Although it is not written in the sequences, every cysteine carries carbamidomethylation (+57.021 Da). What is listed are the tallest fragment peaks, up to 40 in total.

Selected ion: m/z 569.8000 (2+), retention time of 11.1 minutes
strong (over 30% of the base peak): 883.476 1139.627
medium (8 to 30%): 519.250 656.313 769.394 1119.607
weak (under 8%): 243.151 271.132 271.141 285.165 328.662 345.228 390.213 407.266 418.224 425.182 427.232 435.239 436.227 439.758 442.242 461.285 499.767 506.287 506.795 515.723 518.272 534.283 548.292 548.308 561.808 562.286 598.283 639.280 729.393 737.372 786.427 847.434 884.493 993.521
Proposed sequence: AAGAVIHENTR (secure)
PTMs: none | Elemental formula: C47H79N17O16 | Calculated mass: 1137.5891 Da | Explained intensity: 21% | Bond coverage: 6 of 10 | From protein: FAD dependent oxidoreductase (CCNA_03229, A0A0H3CCN0) | Location: 202-212 | Order not fixed by the main ion series: A2-A4, N9-R11
Fragment matches:
- y3, 390.213
- y4, 519.250
- y5, 656.313
- y5²⁺, 328.662
- y6, 769.394
- y10²⁺, 534.283
- b4, 271.141
- y5-NH3, 639.280

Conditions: Species: Caulobacter vibrioides NA1000. The sample: strain: NA1000; medium: PYE. Protein cleavage by trypsin. The peptides were measured on timsTOF Pro.